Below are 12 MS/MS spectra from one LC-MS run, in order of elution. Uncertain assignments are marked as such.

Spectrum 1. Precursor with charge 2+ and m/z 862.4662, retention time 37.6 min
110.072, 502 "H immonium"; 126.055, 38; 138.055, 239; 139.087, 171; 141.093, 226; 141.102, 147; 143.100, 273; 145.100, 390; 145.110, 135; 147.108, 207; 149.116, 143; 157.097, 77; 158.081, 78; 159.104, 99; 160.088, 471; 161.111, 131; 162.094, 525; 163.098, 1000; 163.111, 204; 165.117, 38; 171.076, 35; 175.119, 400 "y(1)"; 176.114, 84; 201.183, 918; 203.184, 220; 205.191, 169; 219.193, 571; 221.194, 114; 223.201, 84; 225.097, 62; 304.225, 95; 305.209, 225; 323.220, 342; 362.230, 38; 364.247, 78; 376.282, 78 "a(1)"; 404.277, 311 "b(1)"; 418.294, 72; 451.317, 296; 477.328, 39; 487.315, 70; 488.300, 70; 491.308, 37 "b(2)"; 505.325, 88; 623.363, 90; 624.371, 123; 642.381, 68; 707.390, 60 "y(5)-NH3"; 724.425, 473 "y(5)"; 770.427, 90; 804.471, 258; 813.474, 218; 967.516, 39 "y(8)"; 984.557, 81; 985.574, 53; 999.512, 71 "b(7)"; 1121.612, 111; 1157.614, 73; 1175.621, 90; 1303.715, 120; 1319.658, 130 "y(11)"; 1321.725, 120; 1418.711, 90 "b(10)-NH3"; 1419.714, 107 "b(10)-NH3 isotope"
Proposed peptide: (+304.21)-VSHQAGDHWLIR selected as M+1, 30%

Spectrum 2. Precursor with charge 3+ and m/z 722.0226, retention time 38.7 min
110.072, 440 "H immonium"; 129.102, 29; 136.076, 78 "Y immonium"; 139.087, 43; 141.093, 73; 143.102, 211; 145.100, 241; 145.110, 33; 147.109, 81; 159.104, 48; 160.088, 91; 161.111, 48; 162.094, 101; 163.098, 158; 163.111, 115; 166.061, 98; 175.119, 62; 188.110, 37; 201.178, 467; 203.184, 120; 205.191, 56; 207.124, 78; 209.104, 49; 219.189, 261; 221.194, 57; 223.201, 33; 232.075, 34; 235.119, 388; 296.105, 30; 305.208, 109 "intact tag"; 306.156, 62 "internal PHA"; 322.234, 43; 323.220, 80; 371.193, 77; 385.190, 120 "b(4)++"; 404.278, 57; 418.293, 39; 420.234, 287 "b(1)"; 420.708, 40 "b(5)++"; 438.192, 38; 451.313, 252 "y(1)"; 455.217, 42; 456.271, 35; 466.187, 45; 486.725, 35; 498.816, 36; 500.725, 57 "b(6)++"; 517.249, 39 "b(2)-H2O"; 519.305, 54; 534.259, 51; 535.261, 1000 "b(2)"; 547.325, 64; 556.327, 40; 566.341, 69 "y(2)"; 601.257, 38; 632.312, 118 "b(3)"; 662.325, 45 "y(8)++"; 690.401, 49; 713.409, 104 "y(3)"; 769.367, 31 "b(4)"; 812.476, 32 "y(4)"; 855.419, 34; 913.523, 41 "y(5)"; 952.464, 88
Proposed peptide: (+304.21)-DDPHAC(+57.02)YSTVFDK(+304.21) selected as M+1, 99%

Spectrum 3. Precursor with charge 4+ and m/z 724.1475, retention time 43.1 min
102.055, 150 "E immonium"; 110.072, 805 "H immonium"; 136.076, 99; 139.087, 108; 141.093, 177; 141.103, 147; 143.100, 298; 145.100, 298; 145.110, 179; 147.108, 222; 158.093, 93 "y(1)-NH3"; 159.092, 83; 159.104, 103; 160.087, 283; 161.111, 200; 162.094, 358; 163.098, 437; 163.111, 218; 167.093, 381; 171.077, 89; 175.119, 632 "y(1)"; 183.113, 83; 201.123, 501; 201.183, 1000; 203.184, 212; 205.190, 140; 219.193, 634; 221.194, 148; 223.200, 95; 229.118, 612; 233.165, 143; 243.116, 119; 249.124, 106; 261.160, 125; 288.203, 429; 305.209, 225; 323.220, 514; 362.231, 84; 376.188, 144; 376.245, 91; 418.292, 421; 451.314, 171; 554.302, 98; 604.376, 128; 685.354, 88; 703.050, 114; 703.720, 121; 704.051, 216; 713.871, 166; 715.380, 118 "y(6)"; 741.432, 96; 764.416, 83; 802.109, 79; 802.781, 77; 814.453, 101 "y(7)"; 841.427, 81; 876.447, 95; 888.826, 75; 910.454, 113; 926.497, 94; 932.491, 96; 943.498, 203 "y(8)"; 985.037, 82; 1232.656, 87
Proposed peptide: (+304.21)-VEFLLNAHSSK(+304.21)DEVQNAVQR selected as M+1, 40% or (+304.21)-VEFLLN(+0.98)AHSSK(+304.21)DEVQNAVQR, 10%

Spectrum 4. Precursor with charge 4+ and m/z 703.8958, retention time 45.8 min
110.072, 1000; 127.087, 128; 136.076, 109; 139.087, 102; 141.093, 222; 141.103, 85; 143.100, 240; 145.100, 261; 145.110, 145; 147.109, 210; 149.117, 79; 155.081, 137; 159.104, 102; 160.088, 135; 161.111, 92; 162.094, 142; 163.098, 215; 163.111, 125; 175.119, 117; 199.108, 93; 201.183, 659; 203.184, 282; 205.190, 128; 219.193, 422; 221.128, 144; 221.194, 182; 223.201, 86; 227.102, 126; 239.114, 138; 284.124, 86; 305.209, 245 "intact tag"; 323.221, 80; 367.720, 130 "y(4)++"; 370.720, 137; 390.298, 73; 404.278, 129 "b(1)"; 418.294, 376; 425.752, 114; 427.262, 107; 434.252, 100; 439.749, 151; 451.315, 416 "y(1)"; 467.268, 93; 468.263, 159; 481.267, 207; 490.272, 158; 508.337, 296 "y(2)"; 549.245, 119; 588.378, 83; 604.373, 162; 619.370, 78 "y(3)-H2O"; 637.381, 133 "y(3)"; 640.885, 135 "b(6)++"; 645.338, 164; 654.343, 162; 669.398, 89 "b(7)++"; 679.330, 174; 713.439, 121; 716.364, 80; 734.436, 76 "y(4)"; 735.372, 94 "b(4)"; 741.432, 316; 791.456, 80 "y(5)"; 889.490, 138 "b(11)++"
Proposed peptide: (+304.21)-VESDLK(+304.21)GPEVDIEGPEGK(+304.21) selected as M+2, 99%

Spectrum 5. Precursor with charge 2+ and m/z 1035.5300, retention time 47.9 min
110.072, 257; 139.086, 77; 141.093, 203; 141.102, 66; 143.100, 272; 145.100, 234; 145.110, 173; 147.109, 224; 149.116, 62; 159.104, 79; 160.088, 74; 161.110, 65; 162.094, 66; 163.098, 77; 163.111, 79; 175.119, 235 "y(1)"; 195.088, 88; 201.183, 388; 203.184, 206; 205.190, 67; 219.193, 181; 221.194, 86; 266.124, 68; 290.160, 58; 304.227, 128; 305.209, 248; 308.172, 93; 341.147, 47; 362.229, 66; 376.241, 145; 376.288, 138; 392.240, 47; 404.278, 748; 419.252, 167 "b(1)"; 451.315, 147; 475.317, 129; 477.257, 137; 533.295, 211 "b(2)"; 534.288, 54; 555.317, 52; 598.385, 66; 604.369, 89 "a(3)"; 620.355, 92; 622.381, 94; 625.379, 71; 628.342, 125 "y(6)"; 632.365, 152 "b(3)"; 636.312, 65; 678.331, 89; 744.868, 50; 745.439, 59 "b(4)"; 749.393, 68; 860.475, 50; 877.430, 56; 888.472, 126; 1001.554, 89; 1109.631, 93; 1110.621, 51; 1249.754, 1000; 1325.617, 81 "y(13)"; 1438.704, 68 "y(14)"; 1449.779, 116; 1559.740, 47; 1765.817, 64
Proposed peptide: (+304.21)-NNVLSGGTTMYPGIADR, 85%

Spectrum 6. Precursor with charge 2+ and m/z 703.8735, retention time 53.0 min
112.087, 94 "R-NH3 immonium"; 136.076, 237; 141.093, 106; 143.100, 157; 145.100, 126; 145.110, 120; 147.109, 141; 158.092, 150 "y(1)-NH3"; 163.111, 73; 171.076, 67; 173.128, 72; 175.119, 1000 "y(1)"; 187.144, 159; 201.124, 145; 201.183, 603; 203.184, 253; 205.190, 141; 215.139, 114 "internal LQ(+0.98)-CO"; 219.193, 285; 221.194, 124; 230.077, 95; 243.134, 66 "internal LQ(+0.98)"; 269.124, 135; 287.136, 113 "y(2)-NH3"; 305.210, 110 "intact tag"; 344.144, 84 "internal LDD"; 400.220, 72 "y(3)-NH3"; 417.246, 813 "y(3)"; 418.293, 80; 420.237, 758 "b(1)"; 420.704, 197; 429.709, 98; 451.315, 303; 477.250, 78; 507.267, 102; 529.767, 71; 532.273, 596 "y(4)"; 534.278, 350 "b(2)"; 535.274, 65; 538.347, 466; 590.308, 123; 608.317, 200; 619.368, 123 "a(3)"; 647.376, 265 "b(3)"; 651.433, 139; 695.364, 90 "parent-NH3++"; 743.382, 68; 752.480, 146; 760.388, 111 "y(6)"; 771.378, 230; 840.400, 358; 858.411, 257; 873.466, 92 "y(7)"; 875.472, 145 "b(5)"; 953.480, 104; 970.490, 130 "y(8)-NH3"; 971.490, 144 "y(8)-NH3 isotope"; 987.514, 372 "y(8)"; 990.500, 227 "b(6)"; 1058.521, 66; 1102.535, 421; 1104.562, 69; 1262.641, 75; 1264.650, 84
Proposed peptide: (+304.21)-DNLLDDLQ(+0.98)R, 99%

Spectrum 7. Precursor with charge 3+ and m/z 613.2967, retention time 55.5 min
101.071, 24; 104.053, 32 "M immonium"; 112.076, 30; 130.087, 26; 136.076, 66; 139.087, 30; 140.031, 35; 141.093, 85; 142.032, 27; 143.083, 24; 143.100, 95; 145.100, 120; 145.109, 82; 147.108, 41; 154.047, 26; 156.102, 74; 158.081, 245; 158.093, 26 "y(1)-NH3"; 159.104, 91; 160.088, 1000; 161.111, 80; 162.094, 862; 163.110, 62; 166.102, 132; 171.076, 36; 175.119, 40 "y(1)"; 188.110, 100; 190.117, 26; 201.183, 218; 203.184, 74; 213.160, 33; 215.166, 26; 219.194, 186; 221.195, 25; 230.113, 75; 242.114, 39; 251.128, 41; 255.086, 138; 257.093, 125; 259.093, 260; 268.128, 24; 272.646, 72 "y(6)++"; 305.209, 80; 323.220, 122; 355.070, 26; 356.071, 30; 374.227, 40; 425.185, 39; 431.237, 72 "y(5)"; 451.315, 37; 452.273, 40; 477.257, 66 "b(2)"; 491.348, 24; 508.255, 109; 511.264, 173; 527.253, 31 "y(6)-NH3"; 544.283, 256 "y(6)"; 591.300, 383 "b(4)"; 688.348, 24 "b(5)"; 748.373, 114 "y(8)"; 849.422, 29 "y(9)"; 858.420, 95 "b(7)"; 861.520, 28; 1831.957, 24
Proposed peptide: (+304.21)-GDGGPP(+15.99)GMTGFP(+15.99)GAAGR, 75%

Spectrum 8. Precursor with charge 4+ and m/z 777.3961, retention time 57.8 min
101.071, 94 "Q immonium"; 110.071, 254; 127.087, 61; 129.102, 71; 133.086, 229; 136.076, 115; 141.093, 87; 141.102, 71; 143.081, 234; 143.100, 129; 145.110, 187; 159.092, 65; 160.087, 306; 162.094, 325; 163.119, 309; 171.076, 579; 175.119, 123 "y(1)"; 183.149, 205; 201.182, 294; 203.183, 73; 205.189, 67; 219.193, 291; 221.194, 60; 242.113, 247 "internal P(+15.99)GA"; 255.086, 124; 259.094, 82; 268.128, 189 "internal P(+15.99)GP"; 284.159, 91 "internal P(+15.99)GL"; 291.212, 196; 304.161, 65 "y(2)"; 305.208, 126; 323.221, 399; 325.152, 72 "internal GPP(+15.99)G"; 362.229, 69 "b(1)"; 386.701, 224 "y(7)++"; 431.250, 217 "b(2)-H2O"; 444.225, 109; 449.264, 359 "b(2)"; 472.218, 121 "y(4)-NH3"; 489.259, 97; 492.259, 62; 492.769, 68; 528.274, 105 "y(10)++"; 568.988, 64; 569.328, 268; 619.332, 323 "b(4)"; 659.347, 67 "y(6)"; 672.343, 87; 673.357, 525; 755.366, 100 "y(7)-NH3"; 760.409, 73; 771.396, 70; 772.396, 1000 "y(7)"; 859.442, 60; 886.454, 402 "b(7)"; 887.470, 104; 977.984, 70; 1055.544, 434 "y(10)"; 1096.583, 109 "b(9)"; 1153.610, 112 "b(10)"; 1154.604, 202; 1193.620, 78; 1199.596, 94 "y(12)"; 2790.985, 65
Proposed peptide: (+304.21)-GSP(+15.99)GPP(+15.99)GPIGPP(+15.99)GFP(+15.99)GAVGSP(+15.99)GLP(+15.99)GLQGER, 35%

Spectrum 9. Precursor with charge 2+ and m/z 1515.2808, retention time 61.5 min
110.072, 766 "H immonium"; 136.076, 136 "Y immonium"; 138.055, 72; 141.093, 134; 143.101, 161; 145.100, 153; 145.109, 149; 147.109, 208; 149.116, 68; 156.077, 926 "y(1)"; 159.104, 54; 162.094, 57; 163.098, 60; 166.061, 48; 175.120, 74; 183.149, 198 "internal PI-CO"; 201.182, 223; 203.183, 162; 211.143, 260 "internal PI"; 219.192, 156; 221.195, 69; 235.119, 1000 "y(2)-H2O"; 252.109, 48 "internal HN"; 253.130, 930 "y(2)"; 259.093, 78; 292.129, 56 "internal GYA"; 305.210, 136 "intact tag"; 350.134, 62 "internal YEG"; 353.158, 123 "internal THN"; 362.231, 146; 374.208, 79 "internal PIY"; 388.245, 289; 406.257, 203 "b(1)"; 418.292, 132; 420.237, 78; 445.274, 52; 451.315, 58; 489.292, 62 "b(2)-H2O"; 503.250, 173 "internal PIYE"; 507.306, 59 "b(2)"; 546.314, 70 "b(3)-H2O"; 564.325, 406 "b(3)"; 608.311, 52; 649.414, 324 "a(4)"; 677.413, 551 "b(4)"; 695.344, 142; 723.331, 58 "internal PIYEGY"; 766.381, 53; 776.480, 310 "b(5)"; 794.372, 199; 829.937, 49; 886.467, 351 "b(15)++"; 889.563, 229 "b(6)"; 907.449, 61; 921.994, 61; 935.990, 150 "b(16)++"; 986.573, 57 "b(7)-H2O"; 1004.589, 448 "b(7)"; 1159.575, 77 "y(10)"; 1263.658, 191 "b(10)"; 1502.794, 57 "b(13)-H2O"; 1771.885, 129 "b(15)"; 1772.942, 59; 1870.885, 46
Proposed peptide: (+304.21)-TTGIVLDSGDGVTHNVPIYEGYALPH, 90%

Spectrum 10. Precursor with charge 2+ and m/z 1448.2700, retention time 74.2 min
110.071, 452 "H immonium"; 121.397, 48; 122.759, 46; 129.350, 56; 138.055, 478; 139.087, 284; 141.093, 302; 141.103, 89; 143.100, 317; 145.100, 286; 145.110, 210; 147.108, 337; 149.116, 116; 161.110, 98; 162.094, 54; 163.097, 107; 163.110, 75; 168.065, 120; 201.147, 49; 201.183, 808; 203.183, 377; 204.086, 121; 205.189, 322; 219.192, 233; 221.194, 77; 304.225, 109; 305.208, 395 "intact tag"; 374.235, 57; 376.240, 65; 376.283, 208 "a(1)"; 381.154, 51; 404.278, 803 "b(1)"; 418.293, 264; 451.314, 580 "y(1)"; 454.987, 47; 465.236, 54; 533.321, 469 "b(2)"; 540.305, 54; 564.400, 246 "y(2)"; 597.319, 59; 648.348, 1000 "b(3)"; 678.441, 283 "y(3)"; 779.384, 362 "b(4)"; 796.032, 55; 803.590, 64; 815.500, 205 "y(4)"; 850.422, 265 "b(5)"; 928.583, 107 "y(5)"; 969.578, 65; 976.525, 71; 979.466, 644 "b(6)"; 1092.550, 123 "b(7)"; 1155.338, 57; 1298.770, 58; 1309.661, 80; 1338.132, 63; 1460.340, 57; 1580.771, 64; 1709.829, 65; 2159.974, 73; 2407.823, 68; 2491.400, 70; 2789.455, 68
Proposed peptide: (+304.21)-VEDMAELTC(+57.02)LNEASVLHNLK(+304.21) selected as M+1, 98%

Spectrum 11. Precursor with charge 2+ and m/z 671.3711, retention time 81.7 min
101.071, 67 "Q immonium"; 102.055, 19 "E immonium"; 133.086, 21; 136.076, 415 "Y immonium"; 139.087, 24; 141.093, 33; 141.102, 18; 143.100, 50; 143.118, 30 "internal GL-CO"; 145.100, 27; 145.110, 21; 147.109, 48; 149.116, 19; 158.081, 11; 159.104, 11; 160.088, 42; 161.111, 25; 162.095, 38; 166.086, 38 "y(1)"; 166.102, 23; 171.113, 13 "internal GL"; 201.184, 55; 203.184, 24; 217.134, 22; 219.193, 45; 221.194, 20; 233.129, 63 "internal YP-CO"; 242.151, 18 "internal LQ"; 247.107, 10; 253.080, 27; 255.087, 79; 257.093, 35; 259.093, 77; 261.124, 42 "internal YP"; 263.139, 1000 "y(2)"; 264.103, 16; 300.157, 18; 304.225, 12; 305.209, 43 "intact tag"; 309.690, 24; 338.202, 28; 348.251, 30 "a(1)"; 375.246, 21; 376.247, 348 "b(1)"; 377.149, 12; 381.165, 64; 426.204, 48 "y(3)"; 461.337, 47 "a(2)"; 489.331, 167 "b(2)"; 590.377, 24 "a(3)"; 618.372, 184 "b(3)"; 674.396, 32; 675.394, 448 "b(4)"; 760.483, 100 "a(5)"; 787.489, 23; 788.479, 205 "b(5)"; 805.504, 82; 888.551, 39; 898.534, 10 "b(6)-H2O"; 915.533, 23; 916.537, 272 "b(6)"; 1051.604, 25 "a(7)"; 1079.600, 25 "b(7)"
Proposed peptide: (+304.21)-ALEGLQYPF, 99%

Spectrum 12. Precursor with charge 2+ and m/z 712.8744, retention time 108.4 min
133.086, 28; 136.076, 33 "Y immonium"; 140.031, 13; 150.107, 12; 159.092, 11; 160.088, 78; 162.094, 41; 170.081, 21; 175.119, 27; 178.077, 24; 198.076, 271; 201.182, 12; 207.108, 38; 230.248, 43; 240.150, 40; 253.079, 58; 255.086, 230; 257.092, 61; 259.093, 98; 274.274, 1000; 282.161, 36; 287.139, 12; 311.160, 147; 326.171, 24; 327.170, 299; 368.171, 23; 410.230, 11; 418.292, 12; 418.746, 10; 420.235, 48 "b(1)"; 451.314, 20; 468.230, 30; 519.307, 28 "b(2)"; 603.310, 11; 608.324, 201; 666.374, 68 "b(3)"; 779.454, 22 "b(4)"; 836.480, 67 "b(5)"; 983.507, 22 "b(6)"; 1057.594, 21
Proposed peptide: (+304.21)-DVFLGM(+15.99)FLY, 80%

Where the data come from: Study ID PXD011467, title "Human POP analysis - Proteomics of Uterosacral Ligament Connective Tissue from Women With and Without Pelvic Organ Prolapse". Sample: Homo sapiens. Recorded for this sample: material: uterosacral ligament connective tissue. The proteins underwent trypsin digestion. Instrument: Q Exactive.